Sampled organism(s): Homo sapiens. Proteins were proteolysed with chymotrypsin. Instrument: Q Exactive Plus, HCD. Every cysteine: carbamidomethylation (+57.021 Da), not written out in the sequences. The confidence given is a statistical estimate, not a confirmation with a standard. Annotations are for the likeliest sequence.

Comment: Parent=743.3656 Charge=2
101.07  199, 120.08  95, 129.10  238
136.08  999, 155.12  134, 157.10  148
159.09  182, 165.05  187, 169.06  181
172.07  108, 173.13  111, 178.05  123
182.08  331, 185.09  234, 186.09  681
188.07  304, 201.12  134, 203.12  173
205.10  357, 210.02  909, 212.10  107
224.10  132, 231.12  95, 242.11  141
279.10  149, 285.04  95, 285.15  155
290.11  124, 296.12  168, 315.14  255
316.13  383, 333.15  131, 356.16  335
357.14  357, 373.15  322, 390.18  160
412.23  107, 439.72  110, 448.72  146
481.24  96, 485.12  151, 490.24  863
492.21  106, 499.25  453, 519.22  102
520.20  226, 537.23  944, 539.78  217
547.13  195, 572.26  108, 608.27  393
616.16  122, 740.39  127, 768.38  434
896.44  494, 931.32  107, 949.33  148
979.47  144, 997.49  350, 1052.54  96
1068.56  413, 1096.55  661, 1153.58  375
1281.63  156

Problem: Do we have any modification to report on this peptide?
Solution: No, nothing to report.

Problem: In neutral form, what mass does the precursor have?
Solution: 1484.717 Da [(m/z − 1.00728) × 2].

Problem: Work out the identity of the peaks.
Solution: y1 +W at 205.10, y2 +Q at 333.15, y3 +G at 390.18, b4 at 412.23, b5 +C at 572.26, b7 +PV at 768.38, b8 +Q at 896.44, b8(2+) at 448.72, b9 +T at 997.49, b9(2+) at 499.25, b10 +V at 1096.55, b11 +G at 1153.58, b12 +Q at 1281.63, y2-H2O at 315.14, y2-NH3 at 316.13, y3-NH3 at 373.15, b8-H2O(2+) at 439.72, b9-H2O at 979.47, b9-H2O(2+) at 490.24, b10-H2O(2+) at 539.78, a7 at 740.39, a10 at 1068.56, VGQ internal at 285.15, immonium Q at 101.07, immonium W at 159.09

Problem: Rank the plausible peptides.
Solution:
1. TGPRCPVQTVGQW, 99%

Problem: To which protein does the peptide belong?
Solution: Isoform 2 of Ankyrin repeat and sterile alpha motif domain-containing protein 1B (ANKS1B, Q7Z6G8-2), residues 32 to 44; the same sequence is also encoded elsewhere (other genes: 3).

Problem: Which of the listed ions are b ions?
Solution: b4, b5, b7, b8, b9, b10, b11 and b12.

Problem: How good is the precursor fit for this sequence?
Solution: Using the theoretical m/z of 743.3670, one obtains an error of -1.9 ppm.

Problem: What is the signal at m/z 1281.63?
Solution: That's b12 at m/z 1281.63, in other words the first 12 residues (TGPRCPVQTVGQ), charge 1+.